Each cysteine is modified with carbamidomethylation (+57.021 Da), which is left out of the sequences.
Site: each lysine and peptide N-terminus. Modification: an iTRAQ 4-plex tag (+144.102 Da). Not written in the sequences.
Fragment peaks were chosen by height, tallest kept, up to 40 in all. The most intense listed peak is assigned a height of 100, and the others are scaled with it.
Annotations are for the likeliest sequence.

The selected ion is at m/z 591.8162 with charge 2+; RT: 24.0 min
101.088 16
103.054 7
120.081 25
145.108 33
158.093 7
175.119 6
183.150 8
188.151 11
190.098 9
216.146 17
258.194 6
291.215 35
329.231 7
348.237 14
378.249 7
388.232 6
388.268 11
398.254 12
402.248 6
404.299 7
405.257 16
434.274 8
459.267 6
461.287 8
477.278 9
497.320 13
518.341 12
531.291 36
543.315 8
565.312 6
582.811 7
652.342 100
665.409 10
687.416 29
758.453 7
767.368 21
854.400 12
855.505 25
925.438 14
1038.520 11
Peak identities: y1 at 175.119; y5 at 565.312; y6 at 652.342; y7 at 767.368; y8 at 854.400; y9 at 925.438; b1 at 258.194; b2 at 329.231; b4 at 531.291; y1-NH3 at 158.093; b3-H2O at 398.254; a3 at 388.268; prec-H2O(2+) at 582.811; imm(F) at 120.081; tag ion at 145.108
Putative peptide: IASN(+0.98)SATAFR - 99%
PTMs: deamidation on N4
Elemental formula: C48[13C]3H83N14[15N]O17
Precursor mass error: +1.4 ppm
Bonds covered: 6 of 9
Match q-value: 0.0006
Neutral mass: 1181.618 Da
Residues the ladder does not order: A6-F9

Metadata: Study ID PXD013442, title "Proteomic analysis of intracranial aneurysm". The biological source of the sample is Homo sapiens. Recorded for this sample: material: brain vessel tissue; groups in itraq mix: control and three intracranial aneurysm subgroups (pooled). Proteins were cut into peptides with trypsin. Precursors were fragmented using HCD; instrument: LTQ Orbitrap.